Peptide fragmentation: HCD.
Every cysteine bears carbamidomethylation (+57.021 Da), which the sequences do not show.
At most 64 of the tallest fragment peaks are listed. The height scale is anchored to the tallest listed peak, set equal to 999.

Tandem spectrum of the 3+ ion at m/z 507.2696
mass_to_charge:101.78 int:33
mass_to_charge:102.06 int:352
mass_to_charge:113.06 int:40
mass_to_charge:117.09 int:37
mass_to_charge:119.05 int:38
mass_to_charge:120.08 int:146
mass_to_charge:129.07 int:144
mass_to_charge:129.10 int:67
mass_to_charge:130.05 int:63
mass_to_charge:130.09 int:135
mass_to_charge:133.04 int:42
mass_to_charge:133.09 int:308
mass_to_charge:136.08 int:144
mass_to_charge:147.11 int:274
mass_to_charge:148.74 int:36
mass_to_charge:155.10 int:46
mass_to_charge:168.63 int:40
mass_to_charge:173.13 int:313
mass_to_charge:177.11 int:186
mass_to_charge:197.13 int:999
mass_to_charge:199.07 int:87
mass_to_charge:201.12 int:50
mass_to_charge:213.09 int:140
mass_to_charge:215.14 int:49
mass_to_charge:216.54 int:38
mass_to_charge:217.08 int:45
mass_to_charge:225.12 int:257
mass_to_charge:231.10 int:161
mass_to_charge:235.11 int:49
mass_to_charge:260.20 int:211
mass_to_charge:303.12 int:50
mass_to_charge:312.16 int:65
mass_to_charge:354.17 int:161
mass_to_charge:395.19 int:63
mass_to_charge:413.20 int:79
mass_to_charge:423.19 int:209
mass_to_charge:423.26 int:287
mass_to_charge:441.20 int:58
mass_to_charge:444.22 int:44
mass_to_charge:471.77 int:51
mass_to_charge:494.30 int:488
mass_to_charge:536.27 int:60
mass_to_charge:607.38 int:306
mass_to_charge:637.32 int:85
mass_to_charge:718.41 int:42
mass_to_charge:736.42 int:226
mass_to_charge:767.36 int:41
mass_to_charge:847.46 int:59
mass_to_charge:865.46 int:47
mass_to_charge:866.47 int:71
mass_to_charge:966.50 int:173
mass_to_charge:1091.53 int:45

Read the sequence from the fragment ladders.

From precursor m/z 507.2696 and charge 3+, the neutral mass comes to 1518.787 Da.

y ladder, read from the C-terminal end, beginning with water plus a proton (19.018):
y1 147.11: +128.09 = K
y2 260.20: +113.09 = L/I
y3 423.26: +163.06 = Y
y4 494.30: +71.04 = A
y5 607.38: +113.08 = L/I
y6 736.42: +129.04 = E
y7 865.46: +129.04 = E
Last y -> MH+ (whole peptide): 654.33 = a gap of unknown composition

We read the b series from the N-terminus, starting from a proton (1.007):
b? 225.12: +224.11 = a gap of unknown composition
b? 354.17: +129.05 = E
b? 441.20: +87.03 = S

Across the two ladders, b 441.20 to the complement of y 865.46: 214.14 = a mass that would fit L/I + T

Partial sequence: (224.11 Da)ES(214.14 Da)EELAYLK. I and L are not distinguished.

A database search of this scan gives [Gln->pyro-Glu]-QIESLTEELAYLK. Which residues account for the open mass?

224.11 Da is [Gln->pyro-Glu]-QI, whose residues add up to 224.116.
214.14 Da is LT, whose residues add up to 214.132.
Peptide mass: 1518.782 Da (calculated).

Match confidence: high
Marked peaks:
- 197.13: a2+
- 494.30: y4+
- 102.06: imm(E)
- 173.13: int. SL-CO
- 607.38: y5+
- 423.26: y3+
- 147.11: y1+
- 225.12: b2+
- 736.42: y6+
- 260.20: y2+
- 423.19: b4-H2O+
- 354.17: b3+
- 231.10: int. TE
- 136.08: imm(Y)
- 213.09: int. TE-H2O
- 130.09: y1-NH3+
- 199.07: int. ES-H2O
- 637.32: b6-H2O+
- 413.20: a4+
- 129.10: y1-H2O+
- 536.27: b5-H2O+
- 847.46: y7-H2O+
- 441.20: b4+
- 201.12: int. SL
- 215.14: int. LT
- 235.11: int. AY
- 865.46: y7+
- 217.08: int. ES
- 718.41: y6-H2O+